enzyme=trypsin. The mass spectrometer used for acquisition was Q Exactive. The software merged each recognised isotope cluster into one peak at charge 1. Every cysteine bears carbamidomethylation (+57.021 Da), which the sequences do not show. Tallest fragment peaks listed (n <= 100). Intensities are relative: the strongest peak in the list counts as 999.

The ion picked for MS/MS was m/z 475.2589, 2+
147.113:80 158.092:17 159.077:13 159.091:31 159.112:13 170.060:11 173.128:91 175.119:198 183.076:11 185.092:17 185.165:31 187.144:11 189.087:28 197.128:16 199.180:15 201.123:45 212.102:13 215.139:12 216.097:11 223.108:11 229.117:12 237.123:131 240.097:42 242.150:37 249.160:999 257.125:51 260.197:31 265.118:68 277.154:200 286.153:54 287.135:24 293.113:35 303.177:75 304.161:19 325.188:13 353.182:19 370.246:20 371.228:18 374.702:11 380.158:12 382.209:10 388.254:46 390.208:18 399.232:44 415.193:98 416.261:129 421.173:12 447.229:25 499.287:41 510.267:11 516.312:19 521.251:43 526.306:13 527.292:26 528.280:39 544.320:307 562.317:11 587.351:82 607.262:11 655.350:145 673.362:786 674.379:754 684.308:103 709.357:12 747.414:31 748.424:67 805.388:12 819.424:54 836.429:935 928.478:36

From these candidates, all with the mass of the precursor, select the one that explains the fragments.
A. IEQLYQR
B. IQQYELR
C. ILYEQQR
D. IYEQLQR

Option D: IYEQLQR.

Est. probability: 0.99
Assigned peaks: {"158.092": "y_1-NH3", "175.119": "y_1", "242.150": "QL internal", "249.160": "a_2", "265.118": "YE-CO internal", "277.154": "b_2", "286.153": "y_2-NH3", "293.113": "YE internal", "303.177": "y_2", "399.232": "y_3-NH3", "416.261": "y_3", "421.173": "YEQ internal", "526.306": "y_4-H2O", "527.292": "y_4-NH3", "544.320": "y_4", "655.350": "y_5-H2O", "673.362": "y_5", "836.429": "y_6"}